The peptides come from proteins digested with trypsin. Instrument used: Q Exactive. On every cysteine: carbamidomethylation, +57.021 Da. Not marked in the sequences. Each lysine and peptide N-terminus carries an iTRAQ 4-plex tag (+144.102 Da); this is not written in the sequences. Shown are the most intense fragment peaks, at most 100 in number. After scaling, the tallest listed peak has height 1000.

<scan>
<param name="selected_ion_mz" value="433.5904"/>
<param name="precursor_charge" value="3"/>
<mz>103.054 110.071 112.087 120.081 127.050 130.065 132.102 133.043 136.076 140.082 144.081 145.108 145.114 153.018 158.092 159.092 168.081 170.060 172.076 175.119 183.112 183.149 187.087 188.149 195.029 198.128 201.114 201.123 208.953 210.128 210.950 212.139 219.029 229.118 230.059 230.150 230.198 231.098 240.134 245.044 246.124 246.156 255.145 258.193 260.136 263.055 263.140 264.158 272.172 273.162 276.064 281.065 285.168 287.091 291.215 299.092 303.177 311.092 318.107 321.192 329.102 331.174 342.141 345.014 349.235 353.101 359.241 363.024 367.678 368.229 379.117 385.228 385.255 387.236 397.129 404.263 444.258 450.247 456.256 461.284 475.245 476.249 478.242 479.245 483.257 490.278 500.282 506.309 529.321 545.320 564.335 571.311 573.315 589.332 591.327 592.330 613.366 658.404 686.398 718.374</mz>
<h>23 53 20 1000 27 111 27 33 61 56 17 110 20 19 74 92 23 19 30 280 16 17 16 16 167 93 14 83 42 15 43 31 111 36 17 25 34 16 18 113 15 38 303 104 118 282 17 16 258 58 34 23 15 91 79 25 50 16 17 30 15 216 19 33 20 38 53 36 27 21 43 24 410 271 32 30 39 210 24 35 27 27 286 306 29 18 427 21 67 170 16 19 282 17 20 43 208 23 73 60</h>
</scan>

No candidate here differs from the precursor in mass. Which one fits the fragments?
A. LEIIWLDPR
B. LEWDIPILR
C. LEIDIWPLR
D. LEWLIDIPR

D
Matched b and y ions: 5 for A, 4 for B, 4 for C and 9 for D.

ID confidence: very strong, 99%
Fragment matches:
112.087: immonium R-NH3
145.108: whole tag
158.092: y1-NH3
159.092: immonium W
175.119: y1
230.198: a1
255.145: y2-NH3
258.193: b1
272.172: y2
359.241: a2
368.229: y3-NH3
385.255: y3
387.236: b2
483.257: y4-NH3
500.282: y4
545.320: a3
573.315: b3
613.366: y5
658.404: a4
686.398: b4